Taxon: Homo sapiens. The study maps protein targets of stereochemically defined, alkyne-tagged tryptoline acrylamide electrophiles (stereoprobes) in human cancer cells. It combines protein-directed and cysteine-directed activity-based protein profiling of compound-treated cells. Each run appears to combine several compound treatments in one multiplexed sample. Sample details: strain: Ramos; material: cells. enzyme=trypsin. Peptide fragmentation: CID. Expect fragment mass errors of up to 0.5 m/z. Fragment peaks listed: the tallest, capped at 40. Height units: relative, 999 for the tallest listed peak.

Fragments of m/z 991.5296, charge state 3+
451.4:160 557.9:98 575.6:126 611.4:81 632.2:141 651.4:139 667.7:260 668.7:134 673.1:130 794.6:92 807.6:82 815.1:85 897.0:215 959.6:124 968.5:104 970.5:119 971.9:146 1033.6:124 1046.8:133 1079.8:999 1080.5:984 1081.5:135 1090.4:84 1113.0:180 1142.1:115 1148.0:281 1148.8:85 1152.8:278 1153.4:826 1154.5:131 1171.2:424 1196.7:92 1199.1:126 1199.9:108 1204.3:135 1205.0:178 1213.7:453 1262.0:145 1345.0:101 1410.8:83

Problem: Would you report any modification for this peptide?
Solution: Yes, this peptide carries a TMTpro tag on the N-terminus, a TMTpro tag on K2, carbamidomethylation on C11 and a TMTpro tag on K17.

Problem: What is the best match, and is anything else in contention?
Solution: [+304.2071]-FK[+304.2071]DDVMPATYC[+57.0215]EIDLDK[+304.2071] (confidence 0.99)

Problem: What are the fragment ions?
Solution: b5 1213.7, b14^2+ 1148.0, y1 451.4, b16^2+ 1262.0, b15^2+ 1204.3, b6^2+ 673.1, b12^2+ 1033.6, b4^2+ 557.9, y4 794.6, y7 1196.7, y11^2+ 815.1, b13^2+ 1090.4, b9^2+ 807.6

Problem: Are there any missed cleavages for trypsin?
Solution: The number of missed sites is 1: after K2.

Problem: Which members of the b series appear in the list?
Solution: b4, b5, b6, b9, b12, b13, b14, b15 and b16.

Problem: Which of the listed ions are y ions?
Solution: y1, y4, y7 and y11.

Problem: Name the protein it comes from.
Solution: Transmembrane 9 superfamily member 3 (TM9SF3, Q9HD45), residues 98 to 114.